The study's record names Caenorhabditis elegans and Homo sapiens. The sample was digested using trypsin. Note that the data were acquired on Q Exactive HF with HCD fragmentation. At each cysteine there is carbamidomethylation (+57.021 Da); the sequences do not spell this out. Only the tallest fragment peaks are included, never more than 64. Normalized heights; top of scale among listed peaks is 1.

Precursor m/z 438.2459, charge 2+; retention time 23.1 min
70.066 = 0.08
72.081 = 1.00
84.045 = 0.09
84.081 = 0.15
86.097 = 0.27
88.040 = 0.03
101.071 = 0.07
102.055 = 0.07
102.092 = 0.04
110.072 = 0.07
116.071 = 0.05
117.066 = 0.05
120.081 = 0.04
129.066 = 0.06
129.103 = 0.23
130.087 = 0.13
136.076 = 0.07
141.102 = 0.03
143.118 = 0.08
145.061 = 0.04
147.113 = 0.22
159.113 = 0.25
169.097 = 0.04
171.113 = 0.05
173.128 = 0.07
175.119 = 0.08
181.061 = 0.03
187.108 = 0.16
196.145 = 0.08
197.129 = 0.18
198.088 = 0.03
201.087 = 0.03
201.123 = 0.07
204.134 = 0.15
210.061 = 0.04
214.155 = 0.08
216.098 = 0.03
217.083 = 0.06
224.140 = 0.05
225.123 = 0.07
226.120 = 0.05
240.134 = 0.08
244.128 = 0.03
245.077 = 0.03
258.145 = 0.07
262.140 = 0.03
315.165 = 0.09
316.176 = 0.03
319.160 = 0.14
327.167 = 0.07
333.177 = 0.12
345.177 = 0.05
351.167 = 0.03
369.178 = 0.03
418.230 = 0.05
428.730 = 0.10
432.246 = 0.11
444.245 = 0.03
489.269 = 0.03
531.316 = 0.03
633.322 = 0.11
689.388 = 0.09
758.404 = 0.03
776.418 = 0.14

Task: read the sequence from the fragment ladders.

Precursor (2+) at m/z 438.2459: neutral mass 874.477 Da.

The y series goes from the C-terminus, and its starting value is water plus a proton (19.018):
y1 147.113: +128.095 = K
y2 204.134: +57.021 = G
y3 333.177: +129.043 = E
y4 432.246: +99.069 = V
y5 531.316: +99.070 = V
y7 689.388: +158.072 = a gap, perhaps A + S, or G + T
y8 776.418: +87.030 = S
Spacing between the final y ion and MH+: 99.07 = V

b series from the N-terminal end, starting value H+ (1.007):
b2 187.108: +186.101 = a gap, perhaps S + V
b3 244.128: +57.020 = G
b4 345.177: +101.049 = T
b5 444.245: +99.068 = V

The matched peptide is VSGTVVEGK, calculated mass 874.476 Da.

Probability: 99%
Fragment matches: y1 147.113, y2 204.134, y3 333.177, y4 432.246, y5 531.316, y7 689.388, y8 776.418, b2 187.108, b3 244.128, b4 345.177, b5 444.245, y1-H2O 129.103, y1-NH3 130.087, y3-H2O 315.165, y8-H2O 758.404, b2-H2O 169.097, b3-H2O 226.120, b4-H2O 327.167, a2 159.113, SG-CO internal 117.066, SG internal 145.061, TV-CO internal 173.128, TV internal 201.123, GTV-H2O internal 240.134, GTV internal 258.145, imm. V 72.081, imm. E-H2O 84.045, imm. K-NH3 84.081, imm. E 102.055